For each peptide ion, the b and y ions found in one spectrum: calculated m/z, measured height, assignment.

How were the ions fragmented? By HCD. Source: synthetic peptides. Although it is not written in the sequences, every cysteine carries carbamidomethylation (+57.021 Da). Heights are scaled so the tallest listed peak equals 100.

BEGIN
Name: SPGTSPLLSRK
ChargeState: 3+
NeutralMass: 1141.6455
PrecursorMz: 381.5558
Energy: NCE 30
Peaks
• 147.1128 [3] [y1]
• 185.0921 [13] [b2]
• 242.1135 [3] [b3]
• 252.1686 [8] [y4++]
• 303.2139 [3] [y2]
• 343.1612 [22] [b4]
• 357.2371 [37] [y6++]
• 390.2459 [48] [y3]
• 400.7531 [17] [y7++]
• 430.1932 [15] [b5]
• 451.2769 [2] [y8++]
• 479.7876 [14] [y9++]
• 503.3300 [100] [y4]
• 527.2460 [3] [b6]
• 528.3140 [5] [y10++]
• 616.4141 [23] [y5]
• 640.3301 [3] [b7]
• 713.4669 [31] [y6]
• 800.4988 [10] [y7]
• 958.5680 [4] [y9]
END

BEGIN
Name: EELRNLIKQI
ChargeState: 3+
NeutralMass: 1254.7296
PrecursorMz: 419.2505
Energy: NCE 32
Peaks
• 132.1019 [52] [y1]
• 259.0925 [7] [b2]
• 260.1605 [67] [y2]
• 388.2554 [100] [y3]
• 442.7874 [26] [y7++]
• 499.3295 [19] [y8++]
• 501.3395 [30] [y4]
• 528.2776 [11] [b4]
• 562.8248 [11] [b9++]
• 642.3206 [22] [b5]
• 755.4046 [15] [b6]
• 996.5837 [11] [b8]
END

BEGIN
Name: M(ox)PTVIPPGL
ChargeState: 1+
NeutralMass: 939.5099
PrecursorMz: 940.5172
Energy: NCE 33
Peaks
• 245.0954 [14] [b2]
• 286.1761 [21] [y3]
• 346.1431 [6] [b3]
• 383.2289 [100] [y4]
• 445.2115 [23] [b4]
• 496.3130 [2] [y5]
• 558.2956 [12] [b5]
• 655.3484 [1] [b6]
END

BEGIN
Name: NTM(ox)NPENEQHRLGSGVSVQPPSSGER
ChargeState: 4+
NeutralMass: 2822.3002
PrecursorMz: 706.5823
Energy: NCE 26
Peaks
• 175.1190 [4] [y1]
• 216.0979 [4] [b2]
• 316.6536 [7] [y6++]
• 363.1333 [1] [b3]
• 365.1799 [65] [y7++]
• 448.2150 [1] [y4]
• 477.1762 [2] [b4]
• 535.2471 [5] [y5]
• 623.2833 [6] [b17+++]
• 632.2998 [28] [y6]
• 656.3060 [2] [b18+++]
• 698.9922 [4] [b19+++]
• 707.6859 [1] [y20+++]
• 729.3526 [100] [y7]
• 731.3431 [7] [b20+++]
• 783.0510 [1] [y22+++]
• 821.7155 [1] [b23+++]
• 841.3710 [6] [b15++]
• 857.4112 [8] [y8]
• 890.9052 [13] [b16++]
• 934.4212 [23] [b17++]
• 983.9554 [22] [b18++]
• 1047.9847 [31] [b19++]
END

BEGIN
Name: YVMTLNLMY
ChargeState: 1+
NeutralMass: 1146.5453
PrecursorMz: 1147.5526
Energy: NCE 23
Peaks
• 263.1390 [3] [b2]
• 313.1216 [3] [y2]
• 394.1795 [2] [b3]
• 426.2057 [1] [y3]
• 495.2272 [10] [b4]
• 540.2487 [7] [y4]
• 608.3112 [17] [b5]
• 653.3327 [7] [y5]
• 722.3542 [31] [b6]
• 754.3804 [8] [y6]
• 835.4382 [100] [b7]
• 885.4209 [11] [y7]
• 966.4787 [49] [b8]
END

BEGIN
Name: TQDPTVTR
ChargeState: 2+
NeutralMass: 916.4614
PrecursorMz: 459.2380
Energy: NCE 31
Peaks
• 175.1190 [3] [y1]
• 230.1135 [18] [b2]
• 276.1666 [5] [y2]
• 287.1714 [8] [y5++]
• 345.1405 [7] [b3]
• 375.2350 [3] [y3]
• 476.2827 [6] [y4]
• 573.3355 [100] [y5]
• 688.3624 [33] [y6]
• 816.4210 [2] [y7]
END

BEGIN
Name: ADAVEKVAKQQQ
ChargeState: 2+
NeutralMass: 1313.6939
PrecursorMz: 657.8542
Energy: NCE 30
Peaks
• 147.0764 [30] [y1]
• 187.0713 [17] [b2]
• 258.1085 [100] [b3]
• 275.1350 [17] [y2]
• 357.1768 [28] [b4]
• 403.1936 [11] [y3]
• 415.2481 [6] [y7++]
• 479.7694 [9] [y8++]
• 486.2195 [17] [b5]
• 520.7904 [9] [b10++]
• 529.3036 [21] [y9++]
• 531.2885 [26] [y4]
• 564.8222 [32] [y10++]
• 584.8196 [17] [b11++]
• 602.3256 [38] [y5]
• 614.3144 [9] [b6]
• 622.3357 [6] [y11++]
• 701.3940 [34] [y6]
• 713.3828 [28] [b7]
• 784.4199 [21] [b8]
• 829.4890 [30] [y7]
• 912.5149 [9] [b9]
• 958.5316 [34] [y8]
• 1040.5735 [13] [b10]
• 1057.6000 [4] [y9]
• 1128.6372 [2] [y10]
• 1168.6321 [4] [b11]
END